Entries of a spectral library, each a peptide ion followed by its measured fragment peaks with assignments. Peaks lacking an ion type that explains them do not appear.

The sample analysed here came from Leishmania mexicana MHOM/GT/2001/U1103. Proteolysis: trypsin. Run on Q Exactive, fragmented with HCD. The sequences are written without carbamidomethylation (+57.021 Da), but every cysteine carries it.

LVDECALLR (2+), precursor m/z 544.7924
185.130,1 internal AL
185.165,48 a2
187.108,4 internal VD-CO
204.080,1 internal CA-CO
213.159,9 b2
215.102,3 internal VD
217.082,2 internal DE-CO
232.074,2 internal CA
245.076,4 internal DE
271.176,5 y2-NH3
288.203,5 y2
328.187,5 b3
343.104,1 internal ECA-H2O
345.159,5 internal CAL
361.119,2 internal ECA
384.260,2 y3-NH3
401.287,5 y3
405.109,7 internal DEC
472.322,9 y4
476.145,8 internal DECA
615.331,1 y5-NH3
632.355,24 y5
743.383,5 y6-H2O
761.397,36 y6
858.419,2 y7-H2O
859.404,4 y7-NH3
876.423,100 y7
975.493,17 y8
Posterior probability: 0.99

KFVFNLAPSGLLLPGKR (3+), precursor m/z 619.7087
183.150,12 internal LP-CO
211.145,5 internal LP
224.103,10 internal PSG-H2O
228.134,7 internal NL
229.148,6 y4++
242.114,10 internal PSG
262.119,10 internal FN
283.176,9 internal PGK
355.196,9 internal PSGL
357.228,6 b3-H2O
360.234,7 y3
361.186,5 internal VFN
375.202,7 internal FNL
440.261,24 y4-NH3
457.288,100 y4
468.281,7 internal PSGLL
474.270,6 internal VFNL
522.303,8 b4
570.372,36 y5
636.351,15 b5
644.371,9 b12++
683.456,43 y6
732.410,7 b6-NH3
749.435,17 b6
796.540,9 y7
803.447,6 b7-NH3
820.475,20 b7
853.560,22 y8
1019.631,5 y10-H2O
1037.646,64 y10
1061.583,17 b10
1108.679,6 y11
1174.666,12 b11
Posterior probability: 0.99

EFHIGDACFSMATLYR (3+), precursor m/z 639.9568
187.144,6 internal TL-CO
191.085,8 internal SM-CO
207.112,4 internal FS-CO
215.139,7 internal TL
217.098,5 internal FS-H2O
219.080,6 internal SM
223.156,8 internal HI-CO
235.107,5 internal FS
251.150,9 internal HI
285.133,5 internal FH
304.131,6 internal MAT
321.156,25 y2-NH3
338.182,18 y2
396.166,31 b3-H2O
414.177,66 b3
423.198,9 internal HIGD
434.240,5 y3-NH3
451.266,16 y3
499.265,6 a4
509.247,9 b4-H2O
527.261,15 b4
552.314,49 y4
566.269,6 b5-H2O
584.282,4 b5
605.342,9 y5-H2O
623.351,100 y5
681.299,24 b6-H2O
699.309,21 b6
736.385,5 y6-H2O
742.354,7 a7
754.391,53 y6
770.346,28 b7
823.411,11 y7-H2O
841.423,66 y7
902.378,9 a8
912.361,5 b8-H2O
930.374,20 b8
970.486,5 y8-H2O
988.490,18 y8
1146.464,8 b10-H2O
Posterior probability: 0.99

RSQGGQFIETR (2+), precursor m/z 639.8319
227.113,12 b2-NH3
259.140,29 y2-NH3
276.167,100 y2
597.273,12 b6-NH3
614.301,34 b6
631.318,37 p-NH3++
733.371,23 a7
744.351,26 b7-NH3
761.366,38 b7
846.463,18 a8
874.451,23 b8
907.464,22 y8
975.502,41 a9
986.468,21 b9-NH3
1003.496,45 b9
1018.497,10 y9-NH3
1035.525,15 y9
1076.546,13 a10
1104.541,10 b10
1105.522,8 y10-NH3
1122.558,35 y10
Posterior probability: 0.99

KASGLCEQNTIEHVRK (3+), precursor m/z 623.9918
183.112,14 b2-NH3
198.088,9 internal NT-H2O
200.138,6 b2
215.140,4 internal TI
216.098,7 internal NT
237.134,5 internal HV
249.098,7 internal EH-H2O
267.109,14 internal EH
270.173,6 y4++
290.080,20 internal CE
303.213,29 y2
327.167,4 b4-NH3
334.693,5 y5++
380.193,20 internal IEH
402.282,23 y3
429.283,6 a5
439.272,4 b5-H2O
457.277,25 b5
539.341,70 y4
599.300,5 b6-H2O
617.308,7 b6
650.371,15 y5-H2O
651.358,5 y5-NH3
668.384,100 y5
707.354,6 y11++
746.356,17 b7
781.469,54 y6
874.419,21 b8
882.517,30 y7
978.535,6 y8-H2O
979.520,13 y8-NH3
988.453,14 b9
996.559,42 y8
1107.593,14 y9-NH3
1124.610,7 y9
1253.664,5 y10
1413.697,14 y11
Posterior probability: 0.99